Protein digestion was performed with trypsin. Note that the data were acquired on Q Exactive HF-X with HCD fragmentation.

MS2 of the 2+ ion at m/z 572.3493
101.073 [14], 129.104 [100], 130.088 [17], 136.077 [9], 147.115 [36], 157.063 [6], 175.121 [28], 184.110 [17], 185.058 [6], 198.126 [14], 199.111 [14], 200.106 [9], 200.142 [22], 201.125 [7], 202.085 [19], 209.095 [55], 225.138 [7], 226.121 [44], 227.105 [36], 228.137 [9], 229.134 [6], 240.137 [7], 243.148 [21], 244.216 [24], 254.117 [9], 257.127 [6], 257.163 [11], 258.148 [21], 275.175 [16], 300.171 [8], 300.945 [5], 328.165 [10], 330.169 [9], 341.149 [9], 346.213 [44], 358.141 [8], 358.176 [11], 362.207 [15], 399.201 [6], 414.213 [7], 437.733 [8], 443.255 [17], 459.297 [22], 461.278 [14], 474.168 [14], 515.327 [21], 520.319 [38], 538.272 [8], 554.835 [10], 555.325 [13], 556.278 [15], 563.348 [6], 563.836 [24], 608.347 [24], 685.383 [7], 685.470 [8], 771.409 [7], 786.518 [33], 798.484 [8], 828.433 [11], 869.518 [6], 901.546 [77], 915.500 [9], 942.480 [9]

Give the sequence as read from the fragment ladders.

In neutral form, the 2+ precursor at m/z 572.3493 has a mass of 1142.684 Da.

y series, read from the C-terminus, starting from water plus a proton (19.018):
y1 147.115: +128.097 = K
y2 275.175: +128.060 = Q
y3 346.213: +71.038 = A
y4 459.297: +113.084 = L/I
y6 685.470: +226.173 = a mass that would fit L/I + L/I
y7 786.518: +101.048 = T
y8 901.546: +115.028 = D
Delta (MH+ - last y): 242.15 = a gap, perhaps E + L/I, or K + N

b series, read from the N-terminus, beginning at a proton (1.007):
b2 243.148: +242.141 = a gap, perhaps E + L/I, or K + N
b3 358.176: +115.028 = D
b? 798.484: +440.308 = unidentified residues
b? 869.518: +71.034 = A
Whole peptide (MH+, less water) minus the last b ion: 256.16 = a gap, perhaps K + Q

Sequence with mass gaps: [242.141 Da]DT[226.173 Da]LAQK. L = Leu or Ile.

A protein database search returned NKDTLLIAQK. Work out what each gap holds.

Gap 242.141 -> NK (242.138)
Gap 226.173 -> LL (226.168)
Its calculated mass is 1142.666 Da, and the precursor gives 1142.684.

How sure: 99%
Peaks accounted for:
y1	147.115
y2	275.175
y3	346.213
y4	459.297
y6	685.470
y7	786.518
y8	901.546
y9 2+	515.327
b2	243.148
b3	358.176
b7	798.484
b8	869.518
y1-H2O	129.104
y1-NH3	130.088
y2-H2O	257.163
y2-NH3	258.148
b2-H2O	225.138
b2-NH3	226.121
b3-NH3	341.149
prec-H2O 2+	563.348
prec-NH3 2+	563.836
internal DTL	330.169
internal DTLL	443.255
imm Q	101.073